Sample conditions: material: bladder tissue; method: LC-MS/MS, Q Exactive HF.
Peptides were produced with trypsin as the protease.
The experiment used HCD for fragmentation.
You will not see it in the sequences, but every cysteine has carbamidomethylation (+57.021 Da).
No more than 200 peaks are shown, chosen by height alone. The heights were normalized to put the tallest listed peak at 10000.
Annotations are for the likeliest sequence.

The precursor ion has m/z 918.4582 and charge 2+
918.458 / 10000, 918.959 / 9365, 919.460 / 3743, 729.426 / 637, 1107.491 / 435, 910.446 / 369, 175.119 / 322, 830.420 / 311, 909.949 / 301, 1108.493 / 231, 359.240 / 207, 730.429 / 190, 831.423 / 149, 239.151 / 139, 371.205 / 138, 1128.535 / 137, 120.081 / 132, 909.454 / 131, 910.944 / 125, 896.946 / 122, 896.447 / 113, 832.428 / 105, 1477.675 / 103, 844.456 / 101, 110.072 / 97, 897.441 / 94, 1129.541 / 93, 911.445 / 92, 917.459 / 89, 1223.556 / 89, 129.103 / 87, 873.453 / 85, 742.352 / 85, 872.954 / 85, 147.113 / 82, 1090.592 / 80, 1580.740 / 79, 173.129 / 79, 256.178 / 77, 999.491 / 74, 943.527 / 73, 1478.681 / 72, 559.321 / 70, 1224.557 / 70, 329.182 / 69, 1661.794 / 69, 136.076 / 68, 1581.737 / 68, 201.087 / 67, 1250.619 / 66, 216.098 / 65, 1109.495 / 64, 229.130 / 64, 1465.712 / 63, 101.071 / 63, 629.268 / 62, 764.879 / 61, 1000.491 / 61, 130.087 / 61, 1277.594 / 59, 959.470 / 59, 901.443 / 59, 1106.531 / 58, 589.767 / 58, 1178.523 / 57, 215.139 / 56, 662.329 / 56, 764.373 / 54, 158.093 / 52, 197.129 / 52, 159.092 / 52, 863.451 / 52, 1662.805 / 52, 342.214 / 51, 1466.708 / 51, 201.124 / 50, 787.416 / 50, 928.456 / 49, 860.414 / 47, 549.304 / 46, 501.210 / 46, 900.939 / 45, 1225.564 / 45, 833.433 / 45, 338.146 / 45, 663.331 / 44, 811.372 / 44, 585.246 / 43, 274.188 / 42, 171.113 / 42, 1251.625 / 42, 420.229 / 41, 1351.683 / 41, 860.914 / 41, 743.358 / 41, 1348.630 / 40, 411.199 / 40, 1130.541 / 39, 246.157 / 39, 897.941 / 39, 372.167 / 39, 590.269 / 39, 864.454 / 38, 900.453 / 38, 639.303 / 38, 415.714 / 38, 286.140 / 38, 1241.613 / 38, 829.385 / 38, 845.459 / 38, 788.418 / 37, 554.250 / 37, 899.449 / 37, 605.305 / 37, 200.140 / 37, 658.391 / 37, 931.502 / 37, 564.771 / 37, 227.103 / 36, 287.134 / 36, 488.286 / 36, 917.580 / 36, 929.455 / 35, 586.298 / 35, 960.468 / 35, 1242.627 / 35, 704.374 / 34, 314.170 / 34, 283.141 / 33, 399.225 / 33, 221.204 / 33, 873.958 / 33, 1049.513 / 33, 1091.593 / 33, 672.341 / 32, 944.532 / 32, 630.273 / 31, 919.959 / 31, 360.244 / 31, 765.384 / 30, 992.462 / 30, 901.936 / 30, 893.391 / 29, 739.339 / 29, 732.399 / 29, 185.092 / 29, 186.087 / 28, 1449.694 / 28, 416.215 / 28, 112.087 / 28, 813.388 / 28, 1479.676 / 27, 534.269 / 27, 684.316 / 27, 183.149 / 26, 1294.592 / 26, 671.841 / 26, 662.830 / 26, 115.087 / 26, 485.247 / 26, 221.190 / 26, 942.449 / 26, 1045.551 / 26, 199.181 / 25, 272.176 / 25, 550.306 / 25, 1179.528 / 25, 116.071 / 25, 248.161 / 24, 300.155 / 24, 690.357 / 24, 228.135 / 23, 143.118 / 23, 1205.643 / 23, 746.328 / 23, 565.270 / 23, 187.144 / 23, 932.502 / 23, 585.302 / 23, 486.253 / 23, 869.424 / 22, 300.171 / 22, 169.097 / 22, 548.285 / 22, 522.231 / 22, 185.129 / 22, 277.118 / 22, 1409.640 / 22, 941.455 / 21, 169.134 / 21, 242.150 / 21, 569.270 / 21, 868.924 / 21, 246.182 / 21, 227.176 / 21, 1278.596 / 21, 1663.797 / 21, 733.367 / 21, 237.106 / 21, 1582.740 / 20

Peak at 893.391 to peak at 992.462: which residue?
The separation is 99.071, consistent with valine (V) at residue mass 99.068.

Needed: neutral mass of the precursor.
Multiplying (m/z − 1.00728) by 2 gives a neutral mass of 1834.902 Da.

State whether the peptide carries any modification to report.
Yes. Modification entry: deamidation on N3.

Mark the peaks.
imm R-NH3 112.087
imm F 120.081
int(AV-CO) 143.118
y1-NH3 158.093
int(AV) 171.113
y1 175.119
int(LA) 185.129
int(AE) 201.087
int(NT) 216.098
y2-NH3 229.130
b2-NH3 239.151
int(AVA) 242.150
y2 246.157
b2 256.178
int(VDA) 286.140
int(VAE) 300.155
int(AEL) 314.170
y3-NH3 342.214
y3 359.240
y3 M+1 360.244
b3 371.205
b4 485.247
y4 488.286
b9 2+ 554.250
y5 559.321
b5-NH3 569.270
b5 586.298
b10 2+ 589.767
b10 2+ M+1 590.269
b11 2+ 639.303
y6 658.391
y7 729.426
y7 M+1 730.429
y13 2+ 733.367
b13 2+ 739.339
b6 746.328
y8 844.456
y8 M+1 845.459
y15-NH3 2+ 860.414
y15-NH3 2+ M+1 860.914
y15 2+ 868.924
y15 2+ M+1 869.424
b7 893.391
precursor-H2O 2+ 909.454
precursor-NH3 2+ 909.949
precursor-NH3 2+ M+1 910.446
precursor-NH3 2+ M+2 910.944
precursor-NH3 2+ M+3 911.445
precursor 2+ 918.458
precursor 2+ M+1 918.959
precursor 2+ M+2 919.460
precursor 2+ M+3 919.959
y9 943.527
y9 M+1 944.532
b8 992.462
y10 1090.592
y10 M+1 1091.593
b9 1107.491
b9 M+1 1108.493
b9 M+2 1109.495
b10 1178.523
b10 M+1 1179.528
y11 1250.619
y11 M+1 1251.625
b11 1277.594
b11 M+1 1278.596
b12 1348.630
y12 1351.683
y13 1465.712
y13 M+1 1466.708
b13 1477.675
b13 M+1 1478.681
b13 M+2 1479.676
y14 1580.740
y14 M+1 1581.737
y14 M+2 1582.740
b15 1661.794
b15 M+1 1662.805
b15 M+2 1663.797

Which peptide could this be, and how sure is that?
VRN(+0.98)NTCFVDAVAELAR 0.99

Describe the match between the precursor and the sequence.
m/z (calc) = 918.4571; error = +1.2 ppm.

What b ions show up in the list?
b2, b3, b4, b5, b6, b7, b8, b9, b10, b11, b12, b13 and b15.